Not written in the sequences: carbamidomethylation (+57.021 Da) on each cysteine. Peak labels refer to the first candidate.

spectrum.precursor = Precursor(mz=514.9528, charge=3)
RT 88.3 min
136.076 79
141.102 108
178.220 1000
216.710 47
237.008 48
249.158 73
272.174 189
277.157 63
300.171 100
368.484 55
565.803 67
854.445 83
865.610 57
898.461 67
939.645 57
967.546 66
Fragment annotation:
854.445,y7
967.546,y8
565.803,y9++
300.171,b2
272.174,a2
136.076,Imm-Y
Candidates, best first:
- LWIYIDNILHSR (fairly confident, 90%)
Chemical formula: C73H111N19O18 | Theoretical neutral mass: 1541.8354 Da | Error: +0.7 ppm | Matched intensity: 27% | Backbone bonds with an ion: 4 of 11 | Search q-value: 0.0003 | Taxon: Homo sapiens | Neutral mass: 1541.837 Da | Residues whose order the peaks leave open: L1-W2, D6-R12

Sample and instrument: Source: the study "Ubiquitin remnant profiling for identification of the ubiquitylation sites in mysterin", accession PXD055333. Source organism: Homo sapiens. Experimental condition: strain: HEK293T; material: cells; genotype: mysterin RING finger and ATPase mutant (H4014N/K2426A/K2775A) overexpression; extract: K-ε-GG ubiquitin remnant peptide enrichment. Peptides were generated by digestion with trypsin. Spectra were recorded on Orbitrap Fusion Lumos using HCD fragmentation.